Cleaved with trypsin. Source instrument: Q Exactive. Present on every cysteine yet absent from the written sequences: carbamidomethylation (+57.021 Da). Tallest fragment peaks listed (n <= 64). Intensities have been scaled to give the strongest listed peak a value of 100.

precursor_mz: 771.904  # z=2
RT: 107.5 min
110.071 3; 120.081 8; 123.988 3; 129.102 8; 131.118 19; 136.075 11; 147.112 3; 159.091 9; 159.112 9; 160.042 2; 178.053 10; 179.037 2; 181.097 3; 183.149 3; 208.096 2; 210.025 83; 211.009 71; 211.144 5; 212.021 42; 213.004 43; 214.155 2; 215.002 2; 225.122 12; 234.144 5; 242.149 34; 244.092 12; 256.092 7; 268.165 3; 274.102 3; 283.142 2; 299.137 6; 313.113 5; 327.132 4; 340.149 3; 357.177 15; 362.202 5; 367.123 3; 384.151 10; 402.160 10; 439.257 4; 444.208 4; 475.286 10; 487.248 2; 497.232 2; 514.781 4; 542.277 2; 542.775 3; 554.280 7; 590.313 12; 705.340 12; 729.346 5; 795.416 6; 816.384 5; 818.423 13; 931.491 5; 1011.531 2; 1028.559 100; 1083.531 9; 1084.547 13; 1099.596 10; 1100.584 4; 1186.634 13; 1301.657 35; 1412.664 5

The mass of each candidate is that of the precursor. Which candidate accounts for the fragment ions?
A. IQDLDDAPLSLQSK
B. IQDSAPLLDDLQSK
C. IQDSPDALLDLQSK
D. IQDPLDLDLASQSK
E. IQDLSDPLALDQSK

Answer: B

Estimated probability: 0.99
Explained peaks: 147.112 y1, 234.144 y2, 362.202 y3, 475.286 y4, 590.313 y5, 705.340 y6, 818.423 y7, 1028.559 y9, 514.781 y9²⁺, 1099.596 y10, 1186.634 y11, 1301.657 y12, 242.149 b2, 357.177 b3, 444.208 b4, 129.102 y1-H2O, 1011.531 y9-NH3, 225.122 b2-NH3, 340.149 b3-NH3, 497.232 b5-H2O, 214.155 a2, 183.149 internal PL-CO, 211.144 internal PL, 244.092 internal QD, 256.092 internal DSA-H2O, 274.102 internal DSA, 402.160 internal QDSA, 439.257 internal PLLD, 554.280 internal PLLDD